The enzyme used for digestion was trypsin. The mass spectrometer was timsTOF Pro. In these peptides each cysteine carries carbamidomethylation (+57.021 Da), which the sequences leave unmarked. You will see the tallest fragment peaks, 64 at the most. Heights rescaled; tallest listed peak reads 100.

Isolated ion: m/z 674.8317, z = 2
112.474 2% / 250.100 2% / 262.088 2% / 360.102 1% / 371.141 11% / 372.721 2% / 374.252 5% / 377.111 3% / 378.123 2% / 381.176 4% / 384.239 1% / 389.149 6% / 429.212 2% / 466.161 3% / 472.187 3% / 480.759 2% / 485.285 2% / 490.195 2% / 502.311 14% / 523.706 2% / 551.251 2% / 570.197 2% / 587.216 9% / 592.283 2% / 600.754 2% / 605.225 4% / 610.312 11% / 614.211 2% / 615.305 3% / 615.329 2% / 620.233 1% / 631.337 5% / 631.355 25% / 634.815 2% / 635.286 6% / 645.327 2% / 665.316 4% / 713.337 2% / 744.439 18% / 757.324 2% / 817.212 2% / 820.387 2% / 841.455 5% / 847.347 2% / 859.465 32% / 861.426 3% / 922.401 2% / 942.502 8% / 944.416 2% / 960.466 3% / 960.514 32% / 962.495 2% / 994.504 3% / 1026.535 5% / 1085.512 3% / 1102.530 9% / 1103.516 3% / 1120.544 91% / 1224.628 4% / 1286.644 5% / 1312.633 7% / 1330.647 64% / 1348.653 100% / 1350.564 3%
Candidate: EVCTDLEQAKR, very strong
Mods: only the fixed ones | Calculated mass: 1347.6453 Da | Precursor error: +2.7 ppm | Share of listed intensity explained: 71% | Bonds covered: 8 of 10 | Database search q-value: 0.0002
What each peak is: 262.09: internal CT, 371.14: b3-H2O, 372.72: y6^2, 374.25: y3, 377.11: internal CTD, 389.15: b3, 472.19: b4-H2O, 480.76: y8^2, 485.29: y4-NH3, 490.20: b4, 502.31: y4, 587.22: b5-H2O, 605.23: b5, 610.31: y10^2, 631.36: y5, 744.44: y6, 841.46: y7-H2O, 847.35: b7, 859.47: y7, 942.50: y8-H2O, 960.51: y8, 1102.53: y9-H2O, 1103.52: y9-NH3, 1120.54: y9, 1348.65: parent